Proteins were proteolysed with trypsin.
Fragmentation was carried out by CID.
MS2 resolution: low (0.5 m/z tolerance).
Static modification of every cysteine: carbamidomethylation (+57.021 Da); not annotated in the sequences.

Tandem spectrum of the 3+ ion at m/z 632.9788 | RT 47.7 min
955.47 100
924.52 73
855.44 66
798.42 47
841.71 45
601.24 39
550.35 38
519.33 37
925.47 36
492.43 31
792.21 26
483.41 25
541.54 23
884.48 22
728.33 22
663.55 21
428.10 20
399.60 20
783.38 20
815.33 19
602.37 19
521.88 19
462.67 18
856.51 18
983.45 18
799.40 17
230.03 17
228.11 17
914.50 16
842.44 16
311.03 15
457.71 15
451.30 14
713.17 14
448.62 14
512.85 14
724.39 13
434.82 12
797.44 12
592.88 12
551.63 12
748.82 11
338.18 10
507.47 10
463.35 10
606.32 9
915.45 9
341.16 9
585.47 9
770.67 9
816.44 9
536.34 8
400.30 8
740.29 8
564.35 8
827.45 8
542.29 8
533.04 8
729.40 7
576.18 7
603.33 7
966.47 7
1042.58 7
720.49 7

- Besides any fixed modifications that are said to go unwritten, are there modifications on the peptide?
  No modifications to list.

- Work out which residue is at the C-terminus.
  K (lysine).

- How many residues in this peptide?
  The peptide has 17 residues.

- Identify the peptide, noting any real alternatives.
  LHGCFLSVQGPVDENPK
Reliability: very strong, 99%
Alternative assignments: none

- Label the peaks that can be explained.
  - 798.42: y7
- 855.44: y8
- 983.45: y9
- 492.43: y9^2
- 585.47: y11^2
- 728.33: b6
- 914.50: b8
- 457.71: b8^2
- 1042.58: b9
- 521.88: b9^2
- 550.35: b10^2
- 770.67: b14^2
- 827.45: b15^2
- 341.16: y3-17
- 966.47: y9-17
- 576.18: y11-18^2
- 512.85: b9-18^2
- 729.40: b6 13C
- 799.40: y7 13C
- 856.51: y8 13C
- 915.45: b8 13C

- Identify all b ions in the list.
  b6, b8, b9, b10, b14 and b15.

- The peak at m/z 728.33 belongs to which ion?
  Ion b6 is the peak at m/z 728.33: the first 6 residues (LHGCFL), charge 1+.

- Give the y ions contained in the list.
  y7, y8, y9 and y11.

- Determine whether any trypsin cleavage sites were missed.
  No, none.